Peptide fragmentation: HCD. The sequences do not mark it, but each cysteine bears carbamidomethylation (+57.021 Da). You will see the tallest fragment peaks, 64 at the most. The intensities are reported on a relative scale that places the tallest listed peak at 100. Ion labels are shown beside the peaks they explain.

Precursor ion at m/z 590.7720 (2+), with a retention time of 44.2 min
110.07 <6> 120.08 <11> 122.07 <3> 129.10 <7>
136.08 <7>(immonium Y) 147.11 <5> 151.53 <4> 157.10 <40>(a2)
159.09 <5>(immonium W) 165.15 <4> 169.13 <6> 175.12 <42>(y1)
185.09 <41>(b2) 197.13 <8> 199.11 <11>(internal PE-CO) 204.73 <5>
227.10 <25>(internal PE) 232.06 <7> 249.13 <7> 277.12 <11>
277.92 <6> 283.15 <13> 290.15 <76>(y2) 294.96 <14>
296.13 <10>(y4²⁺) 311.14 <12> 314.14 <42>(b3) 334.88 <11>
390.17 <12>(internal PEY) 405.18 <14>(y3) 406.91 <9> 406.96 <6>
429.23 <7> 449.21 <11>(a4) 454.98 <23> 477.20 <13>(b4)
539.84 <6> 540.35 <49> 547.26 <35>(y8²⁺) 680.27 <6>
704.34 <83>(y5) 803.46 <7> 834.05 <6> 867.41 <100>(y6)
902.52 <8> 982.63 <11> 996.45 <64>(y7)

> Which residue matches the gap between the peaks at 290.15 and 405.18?
The gap is 115.03, which matches aspartate (D), residue mass 115.03.

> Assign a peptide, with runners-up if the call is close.
SPEYLWDDR (0.99)

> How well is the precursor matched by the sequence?
m/z (calc) = 590.7671; error = +8.3 ppm.

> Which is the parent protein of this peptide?
Globoside alpha-1,3-N-acetylgalactosaminyltransferase 1 (GBGT1, Q8N5D6), residues 315 to 323.

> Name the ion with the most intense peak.
The ion y6 gives the peak at m/z 867.41; it corresponds to the last 6 residues (YLWDDR), charge 1+.

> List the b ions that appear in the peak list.
b2, b3 and b4.